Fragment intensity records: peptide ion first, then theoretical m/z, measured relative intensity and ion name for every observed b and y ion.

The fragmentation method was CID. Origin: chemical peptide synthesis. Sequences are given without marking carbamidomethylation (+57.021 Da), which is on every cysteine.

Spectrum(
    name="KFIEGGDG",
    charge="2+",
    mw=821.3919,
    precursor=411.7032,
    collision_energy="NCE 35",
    data={191.066: (18, "y2"), 248.088: (3, "y3"), 276.171: (14, "b2"), 288.163: (2, "b5²⁺"), 305.109: (58, "y4"), 374.187: (37, "b7²⁺"), 389.255: (100, "b3"), 434.152: (74, "y5"), 518.297: (94, "b4"), 547.236: (13, "y6"), 575.319: (8, "b5"), 632.340: (23, "b6"), 694.304: (2, "y7"), 747.367: (39, "b7")}
)

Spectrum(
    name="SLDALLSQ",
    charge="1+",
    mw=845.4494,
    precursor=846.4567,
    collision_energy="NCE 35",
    data={316.150: (4, "b3"), 347.193: (7, "y3"), 387.187: (9, "b4"), 460.277: (10, "y4"), 500.271: (44, "b5"), 531.314: (5, "y5"), 613.356: (100, "b6"), 646.341: (9, "y6"), 700.388: (89, "b7")}
)

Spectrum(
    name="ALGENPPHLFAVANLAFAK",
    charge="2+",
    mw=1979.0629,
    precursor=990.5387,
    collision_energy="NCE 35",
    data={365.218: (7, "y3"), 436.255: (6, "y4"), 465.246: (1, "b9²⁺"), 485.235: (4, "b5"), 549.340: (4, "y5"), 582.288: (2, "b6"), 651.372: (10, "y12²⁺"), 659.351: (2, "b13²⁺"), 663.382: (8, "y6"), 679.341: (2, "b7"), 699.898: (6, "y13²⁺"), 716.373: (4, "b14²⁺"), 734.420: (13, "y7"), 748.425: (100, "y14²⁺"), 772.915: (5, "b15²⁺"), 805.446: (17, "y15²⁺"), 808.433: (5, "b16²⁺"), 816.400: (10, "b8"), 833.488: (12, "y8"), 869.967: (3, "y16²⁺"), 881.967: (5, "b17²⁺"), 898.478: (26, "y17²⁺"), 904.525: (13, "y9"), 917.486: (6, "b18²⁺"), 929.484: (16, "b9"), 955.020: (2, "y18²⁺"), 1051.594: (28, "y10"), 1076.552: (9, "b10"), 1147.589: (6, "b11"), 1164.678: (14, "y11"), 1246.658: (12, "b12"), 1301.736: (8, "y12"), 1317.695: (15, "b13"), 1398.789: (23, "y13"), 1431.738: (4, "b14"), 1495.842: (36, "y14"), 1544.822: (7, "b15"), 1609.885: (3, "y15"), 1615.859: (8, "b16"), 1762.927: (4, "b17"), 1833.965: (3, "b18")}
)

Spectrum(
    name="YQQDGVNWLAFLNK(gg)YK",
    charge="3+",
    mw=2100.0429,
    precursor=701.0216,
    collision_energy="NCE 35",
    data={292.129: (20, "b2"), 310.176: (4, "y2"), 390.224: (1, "y5²⁺"), 420.188: (3, "b3"), 463.758: (7, "y6²⁺"), 499.277: (7, "y7²⁺"), 535.215: (4, "b4"), 552.314: (15, "y3"), 555.819: (5, "y8²⁺"), 592.236: (1, "b5"), 648.859: (4, "y9²⁺"), 666.357: (32, "y4"), 691.305: (8, "b6"), 779.441: (18, "y5"), 783.925: (8, "y12²⁺"), 805.348: (7, "b7"), 841.438: (24, "y13²⁺"), 896.444: (6, "b14²⁺"), 905.468: (100, "y14²⁺"), 926.509: (23, "y6"), 969.497: (4, "y15²⁺"), 977.976: (2, "b15²⁺"), 991.427: (14, "b8"), 997.547: (30, "y7"), 1104.511: (2, "b9"), 1110.631: (5, "y8"), 1175.548: (7, "b10"), 1322.616: (2, "b11")}
)

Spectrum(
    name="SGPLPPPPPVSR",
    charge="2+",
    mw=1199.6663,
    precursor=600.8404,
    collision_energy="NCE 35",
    data={242.114: (7, "b3"), 326.692: (20, "y6²⁺"), 355.198: (14, "b4"), 375.219: (3, "y7²⁺"), 423.745: (100, "y8²⁺"), 452.250: (6, "b5"), 528.814: (5, "y10²⁺"), 555.325: (2, "y5"), 652.378: (3, "y6"), 749.430: (12, "y7"), 846.483: (63, "y8")}
)

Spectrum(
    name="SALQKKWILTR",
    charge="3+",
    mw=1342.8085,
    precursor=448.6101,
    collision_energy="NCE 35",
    data={159.076: (13, "b2"), 175.119: (10, "y1"), 251.671: (2, "y4²⁺"), 272.160: (14, "b3"), 276.167: (11, "y2"), 328.708: (6, "b6²⁺"), 344.711: (11, "y5²⁺"), 389.251: (68, "y3"), 400.219: (10, "b4"), 408.758: (15, "y6²⁺"), 421.748: (27, "b7²⁺"), 472.806: (20, "y7²⁺"), 478.290: (20, "b8²⁺"), 502.335: (41, "y4"), 528.314: (38, "b5"), 534.832: (4, "b9²⁺"), 536.835: (17, "y8²⁺"), 585.356: (10, "b10²⁺"), 593.377: (100, "y9²⁺"), 628.896: (12, "y10²⁺"), 656.409: (14, "b6"), 688.414: (20, "y5"), 816.509: (5, "y6"), 842.488: (1, "b7"), 944.604: (2, "y7")}
)

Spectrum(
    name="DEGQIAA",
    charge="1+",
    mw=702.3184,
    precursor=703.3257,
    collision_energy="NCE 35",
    data={245.077: (5, "b2"), 302.098: (3, "b3"), 402.235: (2, "y4"), 430.157: (24, "b4"), 459.256: (3, "y5"), 543.241: (100, "b5"), 614.278: (90, "b6")}
)

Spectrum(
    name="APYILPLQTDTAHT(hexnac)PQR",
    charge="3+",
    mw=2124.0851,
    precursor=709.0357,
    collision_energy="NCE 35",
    data={332.160: (7, "b3"), 400.230: (3, "y3"), 445.245: (11, "b4"), 507.254: (2, "y7²⁺"), 558.329: (19, "b5"), 679.321: (1, "y10²⁺"), 735.863: (1, "y11²⁺"), 784.389: (100, "y12²⁺"), 841.416: (61, "y5"), 897.473: (33, "y14²⁺"), 979.005: (39, "y15²⁺"), 1027.531: (1, "y16²⁺"), 1112.599: (1, "b10"), 1213.646: (1, "b11")}
)